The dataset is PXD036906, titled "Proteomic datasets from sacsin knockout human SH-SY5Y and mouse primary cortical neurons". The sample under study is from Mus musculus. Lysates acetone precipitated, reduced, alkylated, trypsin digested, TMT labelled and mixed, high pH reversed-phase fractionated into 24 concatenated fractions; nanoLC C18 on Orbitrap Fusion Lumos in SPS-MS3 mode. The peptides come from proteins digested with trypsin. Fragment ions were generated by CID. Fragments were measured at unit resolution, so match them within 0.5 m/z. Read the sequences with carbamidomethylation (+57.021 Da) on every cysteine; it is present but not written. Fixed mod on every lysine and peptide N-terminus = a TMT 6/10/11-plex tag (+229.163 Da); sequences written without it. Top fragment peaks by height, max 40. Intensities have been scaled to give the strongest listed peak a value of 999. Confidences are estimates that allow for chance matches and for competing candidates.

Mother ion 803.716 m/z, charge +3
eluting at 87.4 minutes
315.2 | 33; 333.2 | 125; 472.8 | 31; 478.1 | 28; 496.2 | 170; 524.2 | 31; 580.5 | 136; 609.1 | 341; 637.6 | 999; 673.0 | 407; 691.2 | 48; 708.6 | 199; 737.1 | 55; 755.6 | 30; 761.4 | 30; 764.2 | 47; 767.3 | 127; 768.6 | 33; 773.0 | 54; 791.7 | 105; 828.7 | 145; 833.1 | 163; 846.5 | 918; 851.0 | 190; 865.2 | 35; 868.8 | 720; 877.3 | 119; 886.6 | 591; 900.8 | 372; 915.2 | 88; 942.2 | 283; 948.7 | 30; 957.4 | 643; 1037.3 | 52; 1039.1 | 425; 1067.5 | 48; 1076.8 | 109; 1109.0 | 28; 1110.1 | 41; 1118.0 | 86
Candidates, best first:
  NQEYICTQDYQQLYGTR (confidence 90%)
Chemical formula: C101[13C]4H158N27[15N]O35S | Share of listed intensity explained: 35% | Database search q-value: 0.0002 | Precursor neutral mass: 2408.126 Da
Fragment matches: 333.2 = y3 | 478.1 = y4-H2O | 496.2 = y4 | 609.1 = y5 | 691.2 = b9++ | 737.1 = y6 | 764.2 = b4 | 767.3 = y12++ | 773.0 = b10++ | 865.2 = y7 | 877.3 = b5 | 900.8 = b12++ | 957.4 = b13++ | 1037.3 = b6 | 1039.1 = b14++ | 1067.5 = b15++ | 1109.0 = b16-H2O++ | 1118.0 = b16++